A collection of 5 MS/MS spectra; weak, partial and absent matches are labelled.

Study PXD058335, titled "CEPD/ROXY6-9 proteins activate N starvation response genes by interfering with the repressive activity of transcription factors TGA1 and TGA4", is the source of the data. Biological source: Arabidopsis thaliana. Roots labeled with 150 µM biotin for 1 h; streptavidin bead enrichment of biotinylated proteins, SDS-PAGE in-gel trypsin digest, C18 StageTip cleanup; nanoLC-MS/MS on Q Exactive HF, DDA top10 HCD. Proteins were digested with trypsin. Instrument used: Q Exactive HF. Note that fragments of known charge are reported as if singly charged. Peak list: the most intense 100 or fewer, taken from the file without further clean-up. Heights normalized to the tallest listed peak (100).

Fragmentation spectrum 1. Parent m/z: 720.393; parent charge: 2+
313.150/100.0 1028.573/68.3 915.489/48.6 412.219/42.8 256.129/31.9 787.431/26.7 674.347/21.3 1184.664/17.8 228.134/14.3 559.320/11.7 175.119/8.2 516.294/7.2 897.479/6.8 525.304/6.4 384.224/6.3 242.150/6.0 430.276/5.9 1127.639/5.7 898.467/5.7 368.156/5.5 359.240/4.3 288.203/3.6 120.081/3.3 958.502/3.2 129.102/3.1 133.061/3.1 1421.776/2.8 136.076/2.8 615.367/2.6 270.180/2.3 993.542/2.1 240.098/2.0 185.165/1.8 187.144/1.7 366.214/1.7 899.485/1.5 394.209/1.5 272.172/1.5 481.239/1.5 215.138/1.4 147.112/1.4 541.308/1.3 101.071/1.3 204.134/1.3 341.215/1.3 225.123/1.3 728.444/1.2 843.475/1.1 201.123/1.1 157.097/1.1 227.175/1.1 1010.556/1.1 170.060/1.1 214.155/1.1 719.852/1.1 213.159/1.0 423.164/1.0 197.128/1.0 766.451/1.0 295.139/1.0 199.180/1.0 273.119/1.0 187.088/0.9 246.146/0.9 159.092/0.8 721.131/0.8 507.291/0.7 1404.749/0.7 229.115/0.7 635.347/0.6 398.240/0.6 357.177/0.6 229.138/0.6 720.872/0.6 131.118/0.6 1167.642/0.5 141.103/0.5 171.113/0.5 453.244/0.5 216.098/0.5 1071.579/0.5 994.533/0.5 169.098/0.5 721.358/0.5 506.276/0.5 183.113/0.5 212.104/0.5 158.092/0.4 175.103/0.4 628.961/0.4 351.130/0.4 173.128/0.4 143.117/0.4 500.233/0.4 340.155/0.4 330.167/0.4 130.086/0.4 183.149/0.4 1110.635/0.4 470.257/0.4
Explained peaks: imm. Q 101.071, int(GV-CO) 129.102, int(GI-CO) 143.117, int(GV) 157.097, y1-NH3 158.092, int(GI) 171.113, y1 175.119, int(VI-CO) 185.165, int(VI) 213.159, int(IQ-CO) 214.155, a3 228.134, a3 isotope 229.138, int(IQ) 242.150, b3 256.129, int(IGV) 270.180, y2 288.203, b4-H2O 295.139, b4 313.150, int(QID) 357.177, y3 359.240, a5 384.224, b5-H2O 394.209, int(GVIQ) 398.240, b5 412.219, y4 430.276, y9-NH3^2+ 506.276, b6-H2O 507.291, b6 525.304, y5-H2O 541.308, y5 559.320, b7-H2O 635.347, y6 674.347, b8 766.451, y7 787.431, y8-H2O 897.479, y8-NH3 898.467, y8 915.489, y9-H2O 1010.556, y9 1028.573, y10 1127.639, y11-NH3 1167.642, y11 1184.664
First choice: [Formyl]-GGIGVIQIDEAALR (90%)
Modified residues: formylation on the N-terminus
Measured neutral mass: 1438.771 Da
Residues whose order the peaks leave open: G1-I3

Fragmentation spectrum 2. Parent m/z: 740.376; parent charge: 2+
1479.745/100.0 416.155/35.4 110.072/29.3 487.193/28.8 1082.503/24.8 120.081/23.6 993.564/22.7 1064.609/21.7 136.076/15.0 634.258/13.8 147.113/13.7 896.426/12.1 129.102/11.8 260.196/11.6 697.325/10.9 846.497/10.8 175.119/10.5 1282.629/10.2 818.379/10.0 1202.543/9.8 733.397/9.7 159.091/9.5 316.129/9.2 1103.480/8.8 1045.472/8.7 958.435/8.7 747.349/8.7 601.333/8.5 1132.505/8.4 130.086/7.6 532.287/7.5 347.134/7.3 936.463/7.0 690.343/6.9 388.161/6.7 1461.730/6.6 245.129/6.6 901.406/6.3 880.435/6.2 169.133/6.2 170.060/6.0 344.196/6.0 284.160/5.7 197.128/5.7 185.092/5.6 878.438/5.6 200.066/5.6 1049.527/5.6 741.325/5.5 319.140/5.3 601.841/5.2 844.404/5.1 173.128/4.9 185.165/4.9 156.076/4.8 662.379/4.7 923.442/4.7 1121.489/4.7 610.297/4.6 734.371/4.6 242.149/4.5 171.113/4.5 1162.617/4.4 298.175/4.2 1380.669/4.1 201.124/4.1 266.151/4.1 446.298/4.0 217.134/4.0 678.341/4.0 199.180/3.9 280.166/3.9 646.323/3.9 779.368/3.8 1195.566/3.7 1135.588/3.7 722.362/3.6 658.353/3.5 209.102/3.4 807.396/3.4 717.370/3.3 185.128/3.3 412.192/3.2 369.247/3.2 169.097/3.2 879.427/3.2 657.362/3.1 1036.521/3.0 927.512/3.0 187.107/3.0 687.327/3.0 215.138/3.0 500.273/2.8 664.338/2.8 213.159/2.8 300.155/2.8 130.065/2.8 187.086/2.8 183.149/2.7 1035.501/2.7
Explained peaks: imm. H 110.072, imm. F 120.081, y1-H2O 129.102, y1-NH3 130.086, imm. Y 136.076, y1 147.113, y2 260.196, a3 388.161, b3 416.155, y4 446.298, b4 487.193, y11^2+ 601.333, b5 634.258, y6 662.379, y7 733.397, b6 747.349, b7 818.379, y8 846.497, y9 993.564, y10 1064.609, b10-H2O 1103.480, b10 1121.489, b11-H2O 1202.543, precursor 1479.745
First choice: [Formyl]-SYHAFLASESVIK (80%); S[Formyl]YHAFLASESVIK (10%)
Measured neutral mass: 1478.737 Da

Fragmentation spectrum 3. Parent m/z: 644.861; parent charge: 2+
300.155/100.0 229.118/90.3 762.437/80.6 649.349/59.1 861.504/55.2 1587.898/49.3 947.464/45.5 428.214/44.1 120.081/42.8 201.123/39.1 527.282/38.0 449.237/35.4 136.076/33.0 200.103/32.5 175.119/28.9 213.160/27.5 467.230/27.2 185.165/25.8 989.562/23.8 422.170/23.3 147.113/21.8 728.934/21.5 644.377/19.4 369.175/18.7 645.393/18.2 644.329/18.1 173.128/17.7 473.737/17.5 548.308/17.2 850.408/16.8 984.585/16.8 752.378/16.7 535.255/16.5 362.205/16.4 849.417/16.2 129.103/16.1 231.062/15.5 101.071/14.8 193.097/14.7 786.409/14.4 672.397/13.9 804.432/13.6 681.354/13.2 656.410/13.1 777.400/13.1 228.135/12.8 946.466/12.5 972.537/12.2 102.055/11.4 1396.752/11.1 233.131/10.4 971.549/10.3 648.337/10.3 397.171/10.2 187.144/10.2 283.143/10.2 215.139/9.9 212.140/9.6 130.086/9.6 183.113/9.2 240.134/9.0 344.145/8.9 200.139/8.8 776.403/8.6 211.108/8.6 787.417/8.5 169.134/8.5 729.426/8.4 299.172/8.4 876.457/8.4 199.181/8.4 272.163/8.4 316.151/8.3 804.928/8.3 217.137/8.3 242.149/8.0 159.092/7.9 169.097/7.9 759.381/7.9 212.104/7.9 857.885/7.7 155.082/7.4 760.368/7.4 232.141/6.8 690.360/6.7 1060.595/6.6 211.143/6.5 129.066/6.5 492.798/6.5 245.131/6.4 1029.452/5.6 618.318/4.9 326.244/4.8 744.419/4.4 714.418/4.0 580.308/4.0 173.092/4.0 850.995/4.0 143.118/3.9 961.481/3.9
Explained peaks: imm. Q 101.071, y1-H2O 129.103, y1-NH3 130.086, y1 147.113, int(VL-CO) 185.165, int(LT-CO) 187.144, int(AQ) 200.103, int(QV-CO) 200.139, a2 201.123, b2-H2O 211.108, int(VL) 213.160, int(LT) 215.139, int(QV) 228.135, b2 229.118, a3 272.163, int(AQV) 299.172, b3 300.155, y3 362.205, b4 428.214, y4 449.237, b5 527.282, y5 548.308, y6 649.349, y7-H2O 744.419, y7 762.437, y8 861.504, y9-H2O 971.549, y9-NH3 972.537, y9 989.562, y10 1060.595
First choice: [Formyl]-SIAQVLTVSSQK (85%); S[Formyl]IAQVLTVSSQK (5%)
Modified residues: formylation on the N-terminus
Measured neutral mass: 1287.707 Da
Residues whose order the peaks leave open: S1-I2, S10-Q11

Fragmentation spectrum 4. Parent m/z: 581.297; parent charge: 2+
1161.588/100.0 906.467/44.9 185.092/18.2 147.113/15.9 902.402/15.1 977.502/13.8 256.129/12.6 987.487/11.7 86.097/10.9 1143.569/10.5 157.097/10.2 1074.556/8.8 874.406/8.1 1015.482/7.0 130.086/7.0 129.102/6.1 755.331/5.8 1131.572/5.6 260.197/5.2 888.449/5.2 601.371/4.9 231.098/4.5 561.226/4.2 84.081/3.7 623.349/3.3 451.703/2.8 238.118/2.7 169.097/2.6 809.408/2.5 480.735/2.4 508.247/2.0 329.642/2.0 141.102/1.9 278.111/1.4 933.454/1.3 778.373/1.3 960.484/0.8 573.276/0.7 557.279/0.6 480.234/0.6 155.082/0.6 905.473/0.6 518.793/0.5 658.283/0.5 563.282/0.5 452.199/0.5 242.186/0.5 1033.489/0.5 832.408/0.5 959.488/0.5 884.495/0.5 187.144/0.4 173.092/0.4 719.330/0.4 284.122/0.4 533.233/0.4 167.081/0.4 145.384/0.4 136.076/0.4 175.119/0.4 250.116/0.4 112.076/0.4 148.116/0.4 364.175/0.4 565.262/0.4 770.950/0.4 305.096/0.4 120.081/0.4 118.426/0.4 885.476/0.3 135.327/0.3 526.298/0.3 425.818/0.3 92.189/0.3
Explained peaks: imm. K-NH3 84.081, imm. L/I 86.097, imm. F 120.081, y1-H2O 129.102, y1-NH3 130.086, int(PA-CO) 141.102, y1 147.113, y1 isotope 148.116, int(PG) 155.082, a2 157.097, b2-H2O 167.081, int(PA) 169.097, b2 185.092, b3-H2O 238.118, y2-H2O 242.186, b3 256.129, y2 260.197, y9-NH3^2+ 480.735, a6 533.233, b6 561.226, y5 601.371, b7 658.283, b8 755.331, y7 809.408, a9 874.406, y8-H2O 888.449, b9 902.402, y8 906.467, y9-H2O 959.488, y9-NH3 960.484, y9 977.502, a10 987.487, b10 1015.482, y10 1074.556, precursor 1161.588
First choice: SPAPGEPPFIK and a sodium ion in place of a proton (+21.982 Da), position not fixed by the fragments (90%)
Measured neutral mass: 1160.579 Da

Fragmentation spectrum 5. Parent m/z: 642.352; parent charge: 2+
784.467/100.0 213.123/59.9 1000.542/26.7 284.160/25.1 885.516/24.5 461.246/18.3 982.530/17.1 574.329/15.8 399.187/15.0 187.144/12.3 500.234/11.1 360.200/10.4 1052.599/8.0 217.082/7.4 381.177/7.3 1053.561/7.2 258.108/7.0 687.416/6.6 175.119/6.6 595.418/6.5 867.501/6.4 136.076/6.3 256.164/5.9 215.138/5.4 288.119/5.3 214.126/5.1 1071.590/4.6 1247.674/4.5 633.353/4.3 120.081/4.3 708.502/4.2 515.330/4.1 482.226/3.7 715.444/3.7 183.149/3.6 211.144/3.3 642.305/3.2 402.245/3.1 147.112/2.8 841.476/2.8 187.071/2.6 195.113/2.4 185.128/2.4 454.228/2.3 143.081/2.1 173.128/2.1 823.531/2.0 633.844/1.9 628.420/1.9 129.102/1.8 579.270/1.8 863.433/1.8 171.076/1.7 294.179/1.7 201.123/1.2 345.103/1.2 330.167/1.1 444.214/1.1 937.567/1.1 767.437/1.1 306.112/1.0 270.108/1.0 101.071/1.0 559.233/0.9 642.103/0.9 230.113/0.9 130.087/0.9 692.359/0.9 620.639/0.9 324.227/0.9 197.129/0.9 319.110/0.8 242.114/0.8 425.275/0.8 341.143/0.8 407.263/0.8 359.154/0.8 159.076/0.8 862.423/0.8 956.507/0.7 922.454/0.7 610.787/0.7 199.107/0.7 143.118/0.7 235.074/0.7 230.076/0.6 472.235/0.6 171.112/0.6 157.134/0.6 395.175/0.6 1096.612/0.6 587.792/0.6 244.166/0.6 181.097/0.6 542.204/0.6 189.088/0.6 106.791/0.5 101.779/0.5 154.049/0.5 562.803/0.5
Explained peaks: imm. Q 101.071, int(AA) 143.081, int(TG) 159.076, int(TP-CO) 171.112, y1 175.119, int(TP-H2O) 181.097, int(PL-CO) 183.149, a2 185.128, int(AD) 187.071, int(LT-CO) 187.144, int(DT-CO) 189.088, b2-H2O 195.113, int(LT-H2O) 197.129, int(TP) 199.107, int(PL) 211.144, b2 213.123, b2 isotope 214.126, int(LT) 215.138, int(DT) 217.082, a3 256.164, int(AAD) 258.108, int(ADT-H2O) 270.108, b3 284.160, int(ADT) 288.119, int(PLL) 324.227, int(AADT) 359.154, y3 360.200, b4-H2O 381.177, b4 399.187, int(TPLL) 425.275, y4 461.246, b5-H2O 482.226, b5 500.234, y11-H2O^2+ 562.803, y5 574.329, precursor-NH3^2+ 633.844, y6 687.416, b7-H2O 692.359, y7-NH3 767.437, y7 784.467, y8-H2O 867.501, y8 885.516, y9-H2O 982.530, y9 1000.542, y10-H2O 1053.561
First choice: [Formyl]-LAADTPLLTGQR (85%)
Modified residues: formylation on the N-terminus
Measured neutral mass: 1282.689 Da
Residues whose order the peaks leave open: L1-A2, G10-Q11